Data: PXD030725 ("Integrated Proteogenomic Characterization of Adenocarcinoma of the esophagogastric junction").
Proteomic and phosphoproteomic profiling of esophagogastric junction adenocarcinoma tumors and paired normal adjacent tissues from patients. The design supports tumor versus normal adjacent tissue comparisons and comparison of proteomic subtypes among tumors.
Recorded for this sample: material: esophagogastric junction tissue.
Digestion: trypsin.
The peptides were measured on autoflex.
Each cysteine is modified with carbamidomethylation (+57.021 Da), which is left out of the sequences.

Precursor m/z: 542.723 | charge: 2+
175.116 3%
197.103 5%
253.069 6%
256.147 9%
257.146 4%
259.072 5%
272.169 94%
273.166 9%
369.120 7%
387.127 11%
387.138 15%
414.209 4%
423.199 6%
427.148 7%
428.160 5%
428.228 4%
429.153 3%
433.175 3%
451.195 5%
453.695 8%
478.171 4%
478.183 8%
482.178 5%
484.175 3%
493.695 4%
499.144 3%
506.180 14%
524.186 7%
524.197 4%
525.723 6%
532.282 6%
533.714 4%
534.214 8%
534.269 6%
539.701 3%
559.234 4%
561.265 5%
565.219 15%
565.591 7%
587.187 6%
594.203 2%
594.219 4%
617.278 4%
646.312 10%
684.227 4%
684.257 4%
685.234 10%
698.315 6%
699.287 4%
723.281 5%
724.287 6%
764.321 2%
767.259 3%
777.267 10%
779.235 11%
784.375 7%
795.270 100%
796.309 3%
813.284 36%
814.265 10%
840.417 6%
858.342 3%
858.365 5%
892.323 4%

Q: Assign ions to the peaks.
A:
* 795.270 = b7-H2O
* 272.169 = y2
* 813.284 = b7
* 387.138 = b3
* 506.180 = b4-H2O
* 534.214 = prec-NH3++
* 369.120 = b3-H2O
* 698.315 = y6
* 482.178 = int PCHS
* 561.265 = y5
* 533.714 = prec-H2O++
* 524.197 = b4
* 892.323 = b8-H2O
* 858.342 = y7
* 175.116 = y1

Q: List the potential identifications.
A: EPCHSSDPR (99%)